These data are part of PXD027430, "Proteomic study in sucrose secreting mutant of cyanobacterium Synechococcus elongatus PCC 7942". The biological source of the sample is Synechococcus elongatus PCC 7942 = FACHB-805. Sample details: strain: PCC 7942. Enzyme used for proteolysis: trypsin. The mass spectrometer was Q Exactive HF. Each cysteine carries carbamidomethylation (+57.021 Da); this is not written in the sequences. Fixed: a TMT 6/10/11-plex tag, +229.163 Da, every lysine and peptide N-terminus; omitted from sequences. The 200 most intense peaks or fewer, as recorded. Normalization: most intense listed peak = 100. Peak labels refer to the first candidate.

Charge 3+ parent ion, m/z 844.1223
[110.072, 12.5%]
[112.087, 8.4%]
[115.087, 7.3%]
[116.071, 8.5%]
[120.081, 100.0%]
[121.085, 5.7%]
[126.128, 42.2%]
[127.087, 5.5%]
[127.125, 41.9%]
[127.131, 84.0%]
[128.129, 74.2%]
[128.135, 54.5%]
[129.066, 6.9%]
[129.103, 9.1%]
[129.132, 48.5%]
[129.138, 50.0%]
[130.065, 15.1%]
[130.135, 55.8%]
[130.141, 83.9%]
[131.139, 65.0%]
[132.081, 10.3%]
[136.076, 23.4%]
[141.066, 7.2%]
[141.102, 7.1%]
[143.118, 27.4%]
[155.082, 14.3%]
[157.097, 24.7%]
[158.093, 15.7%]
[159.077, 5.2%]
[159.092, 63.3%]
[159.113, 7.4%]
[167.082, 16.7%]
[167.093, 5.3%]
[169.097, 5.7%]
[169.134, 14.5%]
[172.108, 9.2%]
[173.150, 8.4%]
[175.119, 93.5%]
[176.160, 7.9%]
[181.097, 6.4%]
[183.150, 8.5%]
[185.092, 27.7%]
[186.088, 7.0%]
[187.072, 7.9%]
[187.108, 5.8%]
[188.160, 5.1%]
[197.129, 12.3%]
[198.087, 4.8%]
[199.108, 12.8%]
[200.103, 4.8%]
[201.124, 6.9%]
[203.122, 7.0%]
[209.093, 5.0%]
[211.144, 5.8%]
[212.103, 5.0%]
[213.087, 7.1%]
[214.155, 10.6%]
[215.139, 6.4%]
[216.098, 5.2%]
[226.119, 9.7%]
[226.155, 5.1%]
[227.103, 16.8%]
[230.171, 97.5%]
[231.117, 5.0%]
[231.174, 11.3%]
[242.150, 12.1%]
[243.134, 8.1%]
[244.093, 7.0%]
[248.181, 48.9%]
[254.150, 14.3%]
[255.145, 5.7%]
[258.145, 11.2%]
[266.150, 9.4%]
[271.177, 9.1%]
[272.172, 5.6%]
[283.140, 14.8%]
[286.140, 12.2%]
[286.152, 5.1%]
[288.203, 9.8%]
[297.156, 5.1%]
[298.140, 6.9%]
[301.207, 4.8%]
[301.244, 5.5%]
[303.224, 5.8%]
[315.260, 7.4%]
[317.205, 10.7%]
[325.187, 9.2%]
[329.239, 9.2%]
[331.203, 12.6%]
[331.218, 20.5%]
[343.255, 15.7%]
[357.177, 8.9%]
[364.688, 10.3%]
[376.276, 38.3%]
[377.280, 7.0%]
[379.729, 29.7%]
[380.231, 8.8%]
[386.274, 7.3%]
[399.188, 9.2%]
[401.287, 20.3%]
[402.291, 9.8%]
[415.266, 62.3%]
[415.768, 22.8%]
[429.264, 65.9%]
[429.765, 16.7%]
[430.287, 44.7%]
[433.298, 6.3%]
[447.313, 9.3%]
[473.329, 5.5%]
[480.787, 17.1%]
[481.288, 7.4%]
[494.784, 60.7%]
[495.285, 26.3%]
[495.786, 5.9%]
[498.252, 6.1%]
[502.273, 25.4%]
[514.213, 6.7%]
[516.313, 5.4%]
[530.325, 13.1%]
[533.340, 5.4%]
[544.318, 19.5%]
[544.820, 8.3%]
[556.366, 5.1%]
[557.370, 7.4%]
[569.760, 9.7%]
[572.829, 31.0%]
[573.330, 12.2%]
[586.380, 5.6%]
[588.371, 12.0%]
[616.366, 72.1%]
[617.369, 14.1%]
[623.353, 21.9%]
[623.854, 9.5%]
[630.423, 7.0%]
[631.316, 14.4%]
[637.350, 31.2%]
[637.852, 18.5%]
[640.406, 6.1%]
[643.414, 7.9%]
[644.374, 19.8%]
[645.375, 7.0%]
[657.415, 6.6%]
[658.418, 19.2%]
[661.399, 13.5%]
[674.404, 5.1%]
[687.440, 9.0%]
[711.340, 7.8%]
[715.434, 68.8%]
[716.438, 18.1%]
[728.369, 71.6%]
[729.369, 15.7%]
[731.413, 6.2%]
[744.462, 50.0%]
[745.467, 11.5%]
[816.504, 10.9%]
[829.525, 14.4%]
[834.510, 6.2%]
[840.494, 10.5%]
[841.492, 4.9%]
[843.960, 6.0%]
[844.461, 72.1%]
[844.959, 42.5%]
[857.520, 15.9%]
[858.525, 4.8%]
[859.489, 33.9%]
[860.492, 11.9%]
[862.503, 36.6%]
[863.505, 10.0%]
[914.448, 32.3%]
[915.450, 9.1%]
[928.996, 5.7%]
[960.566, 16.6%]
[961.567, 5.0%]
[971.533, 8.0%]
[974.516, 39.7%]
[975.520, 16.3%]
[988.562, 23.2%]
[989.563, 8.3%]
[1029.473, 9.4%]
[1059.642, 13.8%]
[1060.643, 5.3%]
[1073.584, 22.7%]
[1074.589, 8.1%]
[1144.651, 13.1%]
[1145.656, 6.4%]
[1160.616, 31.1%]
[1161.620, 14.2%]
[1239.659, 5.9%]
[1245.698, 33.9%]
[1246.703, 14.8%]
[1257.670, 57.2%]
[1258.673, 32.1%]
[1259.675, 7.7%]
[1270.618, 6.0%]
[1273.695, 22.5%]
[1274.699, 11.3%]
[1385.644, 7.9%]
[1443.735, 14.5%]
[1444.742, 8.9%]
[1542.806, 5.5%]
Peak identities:
| m/z | ion |
|---|---|
| 175.119 | y(1) +R |
| 288.203 | y(2) +L |
| 401.287 | y(3) +I |
| 530.325 | y(4) +E |
| 643.414 | y(5) +I |
| 744.462 | y(6) +T |
| 859.489 | y(7) +D |
| 974.516 | y(8) +D |
| 1073.584 | y(9) +V |
| 1160.616 | y(10) +S |
| 1257.670 | y(11) +P |
| 1443.735 | y(13) +GE |
| 1542.806 | y(14) +V |
| 386.274 | b(1) +R |
| 533.340 | b(2) +F |
| 661.399 | b(3) +Q |
| 331.203 | b(3)++ |
| 379.729 | b(4)++ +P |
| 857.520 | b(5) +V |
| 429.264 | b(5)++ |
| 988.562 | b(6) +M |
| 494.784 | b(6)++ |
| 544.318 | b(7)++ +V |
| 1144.651 | b(8) +G |
| 572.829 | b(8)++ |
| 1273.695 | b(9) +E |
| 637.350 | b(9)++ |
| 158.093 | y(1)-NH3 |
| 271.177 | y(2)-NH3 |
| 1239.659 | y(11)-H2O |
| 516.313 | b(2)-NH3 |
| 644.374 | b(3)-NH3 |
| 840.494 | b(5)-NH3 |
| 971.533 | b(6)-NH3 |
| 829.525 | a(5) |
| 960.566 | a(6) |
| 1245.698 | a(9) |
| 286.140 | int(VGE) |
| 325.187 | int(QPV) |
| 399.188 | int(PSVD) |
| 514.213 | int(PSVDD) |
| 112.087 | imm. R-NH3 |
| 120.081 | imm. F |
| 230.171 | whole tag |
| 126.128 | tag reporter |
| 127.125 | tag reporter |
| 127.131 | tag reporter |
| 128.129 | tag reporter |
| 128.135 | tag reporter |
| 129.132 | tag reporter |
| 129.138 | tag reporter |
| 130.135 | tag reporter |
| 130.141 | tag reporter |
| 131.139 | tag reporter |
| 121.085 | imm. F 13C |
| 231.174 | whole tag 13C |
| 380.231 | b(4)++ 13C |
| 402.291 | y(3) 13C |
| 429.765 | b(5)++ 13C |
| 495.285 | b(6)++ 13C |
| 495.786 | b(6)++ 13C2 |
| 544.820 | b(7)++ 13C |
| 573.330 | b(8)++ 13C |
| 637.852 | b(9)++ 13C |
| 645.375 | b(3)-NH3 13C |
| 745.467 | y(6) 13C |
| 841.492 | b(5)-NH3 13C |
| 858.525 | b(5) 13C |
| 860.492 | y(7) 13C |
| 961.567 | a(6) 13C |
| 975.520 | y(8) 13C |
| 989.563 | b(6) 13C |
| 1074.589 | y(9) 13C |
| 1145.656 | b(8) 13C |
| 1161.620 | y(10) 13C |
| 1246.703 | a(9) 13C |
| 1258.673 | y(11) 13C |
| 1259.675 | y(11) 13C2 |
| 1274.699 | b(9) 13C |
| 1444.742 | y(13) 13C |
Rank 1: RFQPVMVGEPSVDDTIEILR
Match confidence: firm
Modified residues: only the fixed ones; Calculated mass: 2529.3464 Da; Mass error: -0.5 ppm; Explained intensity: 54%; Precursor neutral mass: 2529.345 Da; Stretches of unproven order: none